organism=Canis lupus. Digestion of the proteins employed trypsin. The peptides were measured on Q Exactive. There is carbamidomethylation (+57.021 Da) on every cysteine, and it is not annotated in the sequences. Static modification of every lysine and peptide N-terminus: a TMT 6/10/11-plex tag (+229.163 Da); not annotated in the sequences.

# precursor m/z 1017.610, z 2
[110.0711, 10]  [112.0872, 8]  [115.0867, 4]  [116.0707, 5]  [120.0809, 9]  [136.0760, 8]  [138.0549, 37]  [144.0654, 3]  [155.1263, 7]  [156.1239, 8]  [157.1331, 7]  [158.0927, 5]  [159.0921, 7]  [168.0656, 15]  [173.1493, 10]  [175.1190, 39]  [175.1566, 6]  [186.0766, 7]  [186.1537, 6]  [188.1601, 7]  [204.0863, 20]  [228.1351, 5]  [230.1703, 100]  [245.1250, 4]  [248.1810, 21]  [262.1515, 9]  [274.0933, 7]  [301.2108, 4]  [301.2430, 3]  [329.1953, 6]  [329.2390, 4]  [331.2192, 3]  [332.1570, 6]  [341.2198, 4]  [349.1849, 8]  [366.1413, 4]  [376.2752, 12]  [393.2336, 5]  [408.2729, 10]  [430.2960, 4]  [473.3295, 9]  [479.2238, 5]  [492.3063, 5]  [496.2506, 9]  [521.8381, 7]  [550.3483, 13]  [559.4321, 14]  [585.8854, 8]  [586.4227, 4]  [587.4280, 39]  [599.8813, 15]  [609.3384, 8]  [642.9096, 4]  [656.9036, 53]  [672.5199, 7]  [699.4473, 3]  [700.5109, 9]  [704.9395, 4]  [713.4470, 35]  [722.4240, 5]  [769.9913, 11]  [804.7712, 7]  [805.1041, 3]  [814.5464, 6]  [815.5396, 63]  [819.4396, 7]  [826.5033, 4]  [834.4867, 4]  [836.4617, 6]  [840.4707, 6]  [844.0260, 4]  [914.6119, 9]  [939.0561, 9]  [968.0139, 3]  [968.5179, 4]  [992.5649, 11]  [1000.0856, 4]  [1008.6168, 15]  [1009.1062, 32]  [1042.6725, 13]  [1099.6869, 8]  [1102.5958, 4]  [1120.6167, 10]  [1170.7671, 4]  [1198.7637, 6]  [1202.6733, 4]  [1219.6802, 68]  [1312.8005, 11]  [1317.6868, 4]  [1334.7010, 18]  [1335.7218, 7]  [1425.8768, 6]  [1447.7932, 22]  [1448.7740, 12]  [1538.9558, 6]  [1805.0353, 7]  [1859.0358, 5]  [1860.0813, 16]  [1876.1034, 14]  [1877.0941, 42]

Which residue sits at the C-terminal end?
That is arginine (R).

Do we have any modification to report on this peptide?
Nope.

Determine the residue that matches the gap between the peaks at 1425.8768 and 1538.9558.
Observed 113.0790, residue mass 113.0841, matched to leucine or isoleucine (L/I).

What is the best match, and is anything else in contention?
KIDVQGVNLLFSSR
Estimated probability: 0.99

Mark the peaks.
112.0872 → Imm-R-NH3
120.0809 → Imm-F
158.0927 → y1-NH3
175.1190 → y1
228.1351 → VQ internal
230.1703 → cleaved tag
245.1250 → y2-NH3
262.1515 → y2
332.1570 → y3-NH3
341.2198 → NLL internal
349.1849 → y3
479.2238 → y4-NH3
496.2506 → y4
559.4321 → a1
587.4280 → b1
599.8813 → b7²⁺
609.3384 → y5
656.9036 → b8²⁺
672.5199 → a2
700.5109 → b2
704.9395 → b9-NH3²⁺
713.4470 → b9²⁺
722.4240 → y6
769.9913 → b10²⁺
815.5396 → b3
819.4396 → y7-NH3
836.4617 → y7
914.6119 → b4
992.5649 → y9
1008.6168 → prec-H2O²⁺
1009.1062 → prec-NH3²⁺
1042.6725 → b5
1099.6869 → b6
1102.5958 → y10-H2O
1120.6167 → y10
1170.7671 → a7
1198.7637 → b7
1202.6733 → y11-NH3
1219.6802 → y11
1312.8005 → b8
1317.6868 → y12-NH3
1334.7010 → y12
1425.8768 → b9
1447.7932 → y13
1538.9558 → b10
1860.0813 → b13

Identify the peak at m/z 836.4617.
You are looking at y7 at m/z 836.4617, which corresponds to the last 7 residues (NLLFSSR), charge 1+.

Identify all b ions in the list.
b1, b2, b3, b4, b5, b6, b7, b8, b9, b10 and b13.

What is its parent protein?
C4a anaphylatoxin (LOC481722, A0A8P0PB17), residues 277 to 290; the same sequence is also encoded elsewhere (other genes: 1).